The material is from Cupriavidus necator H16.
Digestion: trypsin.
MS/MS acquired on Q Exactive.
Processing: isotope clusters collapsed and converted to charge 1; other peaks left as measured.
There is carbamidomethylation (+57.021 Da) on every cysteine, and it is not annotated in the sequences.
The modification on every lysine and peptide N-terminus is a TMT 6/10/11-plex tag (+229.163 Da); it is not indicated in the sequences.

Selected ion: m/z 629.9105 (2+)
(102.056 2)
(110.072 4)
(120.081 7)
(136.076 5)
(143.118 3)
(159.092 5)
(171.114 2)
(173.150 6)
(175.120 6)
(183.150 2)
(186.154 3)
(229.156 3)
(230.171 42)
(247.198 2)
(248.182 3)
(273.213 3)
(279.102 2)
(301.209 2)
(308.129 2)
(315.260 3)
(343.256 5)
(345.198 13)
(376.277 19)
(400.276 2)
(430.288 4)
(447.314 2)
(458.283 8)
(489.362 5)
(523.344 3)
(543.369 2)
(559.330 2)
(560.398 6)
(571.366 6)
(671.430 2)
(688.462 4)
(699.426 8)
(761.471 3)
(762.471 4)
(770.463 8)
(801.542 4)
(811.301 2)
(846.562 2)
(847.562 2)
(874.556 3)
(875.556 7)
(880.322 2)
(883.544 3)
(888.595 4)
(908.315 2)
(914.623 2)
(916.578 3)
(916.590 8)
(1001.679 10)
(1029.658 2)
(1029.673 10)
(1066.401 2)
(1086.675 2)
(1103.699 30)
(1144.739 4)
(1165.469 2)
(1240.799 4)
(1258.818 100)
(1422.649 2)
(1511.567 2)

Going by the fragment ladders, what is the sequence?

The precursor is at m/z 629.9105, its charge is 2+, and its neutral mass is 1257.806 Da.

y series | from C-terminus | start H2O + H+ (19.018):
y1 376.277: +357.259 = K(+229.16)
y2 489.362: +113.085 = L/I
y3 560.398: +71.036 = A
y4 688.462: +128.064 = Q
y5 801.542: +113.080 = L/I
y6 914.623: +113.081 = L/I
Gap from the last y ion to MH+: 344.19 = D with the terminal +229.16

b ladder (N-terminus first), start = proton (1.007):
b1 345.198: +344.191 = D with the terminal +229.16
b2 458.283: +113.085 = L/I
b3 571.366: +113.083 = L/I
b4 699.426: +128.060 = Q
b5 770.463: +71.037 = A
b6 883.544: +113.081 = L/I
From the end of the b ladder to the whole peptide (MH+, less water): 357.26 = K(+229.16)

The peptide matched here is DLLQAIK; its mass is calculated as 1257.806 Da. The steps do not tell L from I, so the letters chosen there are not shown by the ladders.

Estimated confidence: near certain, 99%
Assigned peaks:
whole tag	230.171
b1	345.198
y1	376.277
a2	430.288
b2	458.283
y2	489.362
a3	543.369
y3	560.398
b3	571.366
y4-NH3	671.430
y4	688.462
b4	699.426
b5	770.463
y5	801.542
b6	883.544
y6	914.623
p	1258.818